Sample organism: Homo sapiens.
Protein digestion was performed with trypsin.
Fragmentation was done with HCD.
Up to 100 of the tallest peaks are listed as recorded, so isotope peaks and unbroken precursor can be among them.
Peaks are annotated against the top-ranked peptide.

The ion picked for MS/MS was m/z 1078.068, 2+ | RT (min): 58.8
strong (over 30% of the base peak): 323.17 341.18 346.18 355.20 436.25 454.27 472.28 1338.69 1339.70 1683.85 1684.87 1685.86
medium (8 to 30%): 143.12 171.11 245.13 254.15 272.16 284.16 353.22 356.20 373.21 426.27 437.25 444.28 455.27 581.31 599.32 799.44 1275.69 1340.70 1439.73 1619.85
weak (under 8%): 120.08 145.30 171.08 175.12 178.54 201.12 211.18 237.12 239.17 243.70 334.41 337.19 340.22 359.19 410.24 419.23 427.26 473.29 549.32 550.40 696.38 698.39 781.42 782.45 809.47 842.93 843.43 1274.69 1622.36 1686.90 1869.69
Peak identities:
175.12  y1 +R
549.32  y4 +NFI
696.38  y5 +F
809.47  y6 +L
1338.69  y11
1439.73  y12 +T
1683.85  y14 +PF
171.11  b2 +AV
272.16  b3 +T
359.19  b4 +S
472.28  b5 +L
1274.69  y11-CH4SO
1619.85  y14-CH4SO
254.15  b3-H2O
341.18  b4-H2O
454.27  b5-H2O
698.39  b7-H2O
799.44  b8-H2O
143.12  a2
444.28  a5
201.12  internal-VT
245.13  internal-PF
346.18  internal-PFT
120.08  imm F
455.27  b5-H2O 13C
1275.69  y11-CH4SO 13C
1339.70  y11 13C
1340.70  y11 13C2
1684.87  y14 13C
1685.86  y14 13C2
Suggested sequence: AVTSLPFTPGM(ox)VELFNFIR (0.99)
Formula: C101H155N23O27S
Protein: Pyridoxal phosphate phosphatase PHOSPHO2 (PHOSPHO2, Q8TCD6)
Position in protein: 68-86
Precursor neutral mass: 2154.121 Da